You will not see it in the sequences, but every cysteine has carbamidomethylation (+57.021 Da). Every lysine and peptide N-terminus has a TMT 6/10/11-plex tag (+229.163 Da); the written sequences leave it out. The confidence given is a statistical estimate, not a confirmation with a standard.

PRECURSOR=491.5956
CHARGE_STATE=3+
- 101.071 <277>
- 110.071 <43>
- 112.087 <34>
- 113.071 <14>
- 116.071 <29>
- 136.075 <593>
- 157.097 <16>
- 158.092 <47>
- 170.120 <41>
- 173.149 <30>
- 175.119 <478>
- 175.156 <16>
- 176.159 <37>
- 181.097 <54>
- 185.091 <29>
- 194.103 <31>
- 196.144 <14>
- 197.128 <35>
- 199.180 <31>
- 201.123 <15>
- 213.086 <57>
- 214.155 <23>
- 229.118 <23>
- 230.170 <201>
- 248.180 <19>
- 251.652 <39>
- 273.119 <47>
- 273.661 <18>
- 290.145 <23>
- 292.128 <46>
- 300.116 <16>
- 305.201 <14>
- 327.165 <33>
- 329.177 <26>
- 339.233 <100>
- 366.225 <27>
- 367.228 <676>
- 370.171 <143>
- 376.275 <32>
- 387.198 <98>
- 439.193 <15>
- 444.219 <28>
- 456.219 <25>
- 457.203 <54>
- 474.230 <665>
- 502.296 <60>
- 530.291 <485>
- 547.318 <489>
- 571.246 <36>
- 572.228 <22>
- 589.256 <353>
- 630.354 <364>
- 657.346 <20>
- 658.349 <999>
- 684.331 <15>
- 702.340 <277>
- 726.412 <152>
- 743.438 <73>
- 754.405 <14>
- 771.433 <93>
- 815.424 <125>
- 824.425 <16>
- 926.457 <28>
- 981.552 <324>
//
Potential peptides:
  HYQILDSPDR (confidence 0.99)
Modifications: only the fixed ones
Chemical formula: C62[13C]4H102N17[15N]O20
Theoretical neutral mass: 1471.7622 Da
Precursor mass error: +1.9 ppm
Bonds covered: 9 of 9
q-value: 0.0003
Source protein: UMOD/GP2/OIT3-like D8C domain-containing protein (NEMVEDRAFT_v1g242253, A7S1S9)
Location: 446-455
Labelled peaks:
- Imm-Q, 101.071
- Imm-H, 110.071
- Imm-R-NH3, 112.087
- Imm-Y, 136.075
- int(SP-CO), 157.097
- y1-NH3, 158.092
- y1, 175.119
- int(SP), 185.091
- y3²⁺, 194.103
- int(LD-CO), 201.123
- int(PD), 213.086
- int(LD), 229.118
- whole tag, 230.170
- y2-NH3, 273.119
- y2, 290.145
- int(YQ), 292.128
- int(DSP), 300.116
- a1, 339.233
- b1, 367.228
- y3-NH3, 370.171
- y3, 387.198
- y4-H2O, 456.219
- y4-NH3, 457.203
- y4, 474.230
- a2, 502.296
- b2, 530.291
- y5-H2O, 571.246
- y5-NH3, 572.228
- y5, 589.256
- a3, 630.354
- b3, 658.349
- y6-H2O, 684.331
- y6, 702.340
- a4, 743.438
- b4-NH3, 754.405
- b4, 771.433
- y7, 815.424
- y8-NH3, 926.457

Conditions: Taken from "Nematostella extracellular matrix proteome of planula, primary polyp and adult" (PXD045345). The sample analysed here came from Nematostella vectensis. Experimental condition: material: decellularized mesoglea (extracellular matrix). Cleaved with trypsin. The experiment used Q Exactive as its mass spectrometer.